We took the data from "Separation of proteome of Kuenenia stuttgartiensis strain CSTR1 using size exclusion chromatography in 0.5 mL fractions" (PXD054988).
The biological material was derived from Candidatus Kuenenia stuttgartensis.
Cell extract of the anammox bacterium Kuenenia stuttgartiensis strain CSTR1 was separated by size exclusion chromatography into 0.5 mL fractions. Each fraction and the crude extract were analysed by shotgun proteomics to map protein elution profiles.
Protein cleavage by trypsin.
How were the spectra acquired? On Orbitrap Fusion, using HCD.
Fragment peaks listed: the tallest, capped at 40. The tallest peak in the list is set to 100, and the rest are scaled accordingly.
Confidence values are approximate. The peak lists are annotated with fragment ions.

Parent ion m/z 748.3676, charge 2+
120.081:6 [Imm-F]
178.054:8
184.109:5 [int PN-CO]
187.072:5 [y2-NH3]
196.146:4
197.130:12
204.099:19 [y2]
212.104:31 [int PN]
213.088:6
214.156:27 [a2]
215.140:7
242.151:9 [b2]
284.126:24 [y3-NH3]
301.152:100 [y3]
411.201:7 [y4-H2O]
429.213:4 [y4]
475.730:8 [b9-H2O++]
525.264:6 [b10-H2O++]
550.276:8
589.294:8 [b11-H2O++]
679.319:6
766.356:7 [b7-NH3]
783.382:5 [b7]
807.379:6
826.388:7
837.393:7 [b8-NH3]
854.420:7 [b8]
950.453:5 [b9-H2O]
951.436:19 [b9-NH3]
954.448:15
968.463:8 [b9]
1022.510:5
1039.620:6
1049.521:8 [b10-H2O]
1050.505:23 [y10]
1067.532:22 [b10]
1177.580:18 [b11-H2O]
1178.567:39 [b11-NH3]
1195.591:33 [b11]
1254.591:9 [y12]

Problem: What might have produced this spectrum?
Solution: QIFGAEHANVQPNA, probability 99%

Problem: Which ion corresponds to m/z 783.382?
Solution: m/z 783.382 = b7; the first 7 residues (QIFGAEH), charge 1+.

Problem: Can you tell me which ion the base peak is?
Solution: m/z 301.152 represents y3, namely the last 3 residues (PNA), charge 1+.